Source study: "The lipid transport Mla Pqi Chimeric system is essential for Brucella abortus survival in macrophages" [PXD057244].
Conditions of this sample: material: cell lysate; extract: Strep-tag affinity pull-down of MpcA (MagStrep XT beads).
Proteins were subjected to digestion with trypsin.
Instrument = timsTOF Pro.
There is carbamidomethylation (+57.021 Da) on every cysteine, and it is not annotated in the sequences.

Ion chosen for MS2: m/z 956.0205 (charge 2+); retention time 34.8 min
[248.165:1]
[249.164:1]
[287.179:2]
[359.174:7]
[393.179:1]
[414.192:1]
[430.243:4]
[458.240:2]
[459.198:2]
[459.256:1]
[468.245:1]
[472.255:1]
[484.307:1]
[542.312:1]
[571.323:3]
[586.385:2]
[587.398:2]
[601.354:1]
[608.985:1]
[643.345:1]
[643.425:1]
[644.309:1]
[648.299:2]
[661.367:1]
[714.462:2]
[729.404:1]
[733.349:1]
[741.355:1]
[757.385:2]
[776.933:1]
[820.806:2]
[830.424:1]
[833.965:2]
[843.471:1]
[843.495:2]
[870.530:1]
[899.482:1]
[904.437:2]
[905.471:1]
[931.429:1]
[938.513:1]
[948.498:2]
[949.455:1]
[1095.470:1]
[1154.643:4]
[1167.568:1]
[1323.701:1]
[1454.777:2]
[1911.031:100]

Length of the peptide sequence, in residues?
The peptide has 18 residues.

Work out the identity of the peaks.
{"y2 +TK": 248.165, "y5 +PIK": 586.385, "y6 +G": 643.425, "y7 +A": 714.462, "y8 +E": 843.495, "y11 +PVD": 1154.643, "y15²⁺": 776.933, "y16²⁺ +N": 833.965, "y17²⁺ +M": 899.482, "b3 +IMN": 359.174, "b4 +V": 458.240, "b5 +I": 571.323, "b7 +GE": 757.385, "y13-NH3": 1323.701, "precursor": 1911.031}

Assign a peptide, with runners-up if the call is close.
IMNVIGEPVDEAGPIKTK
How sure: 99%

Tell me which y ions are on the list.
y2, y5, y6, y7, y8, y11, y15, y16 and y17.

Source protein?
ATP synthase subunit beta (atpD, Q57B88), residues 137 to 154.

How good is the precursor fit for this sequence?
Theoretical m/z = 956.0164, thus error = +4.3 ppm.

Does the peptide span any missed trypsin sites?
Missed after K16; count 1.